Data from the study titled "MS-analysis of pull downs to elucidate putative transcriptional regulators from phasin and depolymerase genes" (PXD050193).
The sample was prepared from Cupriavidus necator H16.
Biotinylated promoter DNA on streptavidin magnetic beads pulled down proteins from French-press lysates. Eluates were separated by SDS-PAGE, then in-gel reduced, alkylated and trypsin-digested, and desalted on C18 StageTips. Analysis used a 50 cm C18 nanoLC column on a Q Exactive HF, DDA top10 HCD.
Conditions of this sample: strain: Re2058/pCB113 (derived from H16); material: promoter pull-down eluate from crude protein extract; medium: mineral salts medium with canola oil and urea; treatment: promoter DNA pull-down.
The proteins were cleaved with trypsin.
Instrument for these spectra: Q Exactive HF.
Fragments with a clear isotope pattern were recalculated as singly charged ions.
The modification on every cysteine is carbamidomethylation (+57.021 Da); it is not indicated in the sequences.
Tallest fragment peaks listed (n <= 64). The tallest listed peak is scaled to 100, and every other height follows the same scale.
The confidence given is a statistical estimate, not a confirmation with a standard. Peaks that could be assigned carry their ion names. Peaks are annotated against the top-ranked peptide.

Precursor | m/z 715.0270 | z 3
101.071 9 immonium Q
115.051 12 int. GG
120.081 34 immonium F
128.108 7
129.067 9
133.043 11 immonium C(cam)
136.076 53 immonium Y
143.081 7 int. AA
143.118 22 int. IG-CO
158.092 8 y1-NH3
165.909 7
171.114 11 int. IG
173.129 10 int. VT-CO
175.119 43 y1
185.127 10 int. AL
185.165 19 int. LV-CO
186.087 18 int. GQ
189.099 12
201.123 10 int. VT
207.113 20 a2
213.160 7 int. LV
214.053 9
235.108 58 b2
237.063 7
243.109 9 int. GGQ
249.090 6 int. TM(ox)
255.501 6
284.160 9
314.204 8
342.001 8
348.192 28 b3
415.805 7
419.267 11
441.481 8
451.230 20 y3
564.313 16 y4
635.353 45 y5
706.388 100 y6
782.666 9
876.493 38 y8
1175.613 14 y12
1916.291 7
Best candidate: YALVTM(ox)CIGGGQGIAAIFER 0.90
PTMs: oxidation on M6
Elemental formula: C94H151N25O28S2
Calculated mass: 2142.0602 Da
Precursor error: -0.5 ppm
Intensity explained: 84%
Backbone bonds with an ion: 9 of 19
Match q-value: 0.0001
From protein: Beta-ketothiolase BktB (bktB, Q0KBP1)
Residues: 374-393
Taxon: Cupriavidus necator